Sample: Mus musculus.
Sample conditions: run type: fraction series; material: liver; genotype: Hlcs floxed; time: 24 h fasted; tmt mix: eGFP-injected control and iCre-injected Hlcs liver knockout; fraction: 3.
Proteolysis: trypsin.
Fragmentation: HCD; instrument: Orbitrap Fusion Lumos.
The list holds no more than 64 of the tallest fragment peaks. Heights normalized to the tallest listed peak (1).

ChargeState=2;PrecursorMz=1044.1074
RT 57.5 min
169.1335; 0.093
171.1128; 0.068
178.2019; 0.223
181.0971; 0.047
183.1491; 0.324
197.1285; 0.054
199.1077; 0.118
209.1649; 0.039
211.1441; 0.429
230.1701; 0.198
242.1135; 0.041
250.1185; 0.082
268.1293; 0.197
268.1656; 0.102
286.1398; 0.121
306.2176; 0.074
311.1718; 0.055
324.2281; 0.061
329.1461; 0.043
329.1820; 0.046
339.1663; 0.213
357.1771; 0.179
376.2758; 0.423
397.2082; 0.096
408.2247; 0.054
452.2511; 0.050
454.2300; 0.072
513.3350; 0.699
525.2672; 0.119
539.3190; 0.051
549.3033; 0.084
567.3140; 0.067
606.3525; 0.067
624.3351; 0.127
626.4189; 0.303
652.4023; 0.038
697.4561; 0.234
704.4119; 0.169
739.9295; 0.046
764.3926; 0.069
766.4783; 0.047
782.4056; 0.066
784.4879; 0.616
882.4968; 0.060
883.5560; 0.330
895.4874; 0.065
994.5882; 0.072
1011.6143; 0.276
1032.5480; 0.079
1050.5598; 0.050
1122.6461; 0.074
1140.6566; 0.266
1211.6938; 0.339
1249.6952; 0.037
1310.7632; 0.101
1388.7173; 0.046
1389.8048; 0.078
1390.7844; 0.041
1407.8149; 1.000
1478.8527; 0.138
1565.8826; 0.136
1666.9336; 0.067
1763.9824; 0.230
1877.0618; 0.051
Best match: IPLPTSAPVAEQVSALHK(+229.16)
Confidence in the match: 0.99
Modifications: a TMT 6/10/11-plex tag on K18
Molecular formula: C92[13C]4H160N23[15N]O27
Explained intensity: 88%
Bond coverage: 16 of 17
Protein: Beta-ureidopropionase (Upb1, Q8VC97)
Position in protein: 81-98
Marked peaks:
169.1335; 0.093 "int PV-CO"
171.1128; 0.068 "int VA"
178.2019; 0.223 "?"
181.0971; 0.047 "int PT-H2O"
183.1491; 0.324 "a2"
197.1285; 0.054 "int PV"
199.1077; 0.118 "int PT"
209.1649; 0.039 "?"
211.1441; 0.429 "b2"
230.1701; 0.198 "intact tag"
242.1135; 0.041 "?"
250.1185; 0.082 "?"
268.1293; 0.197 "int PTS-H2O"
268.1656; 0.102 "int APV"
286.1398; 0.121 "int PTS"
306.2176; 0.074 "b3-H2O"
311.1718; 0.055 "?"
324.2281; 0.061 "b3"
329.1461; 0.043 "int AEQ"
329.1820; 0.046 "?"
339.1663; 0.213 "int EQV-H2O"
357.1771; 0.179 "int EQV"
376.2758; 0.423 "y1"
397.2082; 0.096 "int PVAE"
408.2247; 0.054 "?"
452.2511; 0.050 "?"
454.2300; 0.072 "int PTSAP"
513.3350; 0.699 "y2"
525.2672; 0.119 "int PVAEQ"
539.3190; 0.051 "?"
549.3033; 0.084 "?"
567.3140; 0.067 "int PLPTSA"
606.3525; 0.067 "y9++"
624.3351; 0.127 "int PVAEQV"
626.4189; 0.303 "y3"
652.4023; 0.038 "?"
697.4561; 0.234 "y4"
704.4119; 0.169 "y11++"
739.9295; 0.046 "y12++"
764.3926; 0.069 "?"
766.4783; 0.047 "y5-H2O"
782.4056; 0.066 "?"
784.4879; 0.616 "y5"
882.4968; 0.060 "y15++"
883.5560; 0.330 "y6"
895.4874; 0.065 "?"
994.5882; 0.072 "y7-NH3"
1011.6143; 0.276 "y7"
1032.5480; 0.079 "?"
1050.5598; 0.050 "?"
1122.6461; 0.074 "y8-H2O"
1140.6566; 0.266 "y8"
1211.6938; 0.339 "y9"
1249.6952; 0.037 "?"
1310.7632; 0.101 "y10"
1388.7173; 0.046 "?"
1389.8048; 0.078 "y11-H2O"
1390.7844; 0.041 "?"
1407.8149; 1.000 "y11"
1478.8527; 0.138 "y12"
1565.8826; 0.136 "y13"
1666.9336; 0.067 "y14"
1763.9824; 0.230 "y15"
1877.0618; 0.051 "y16"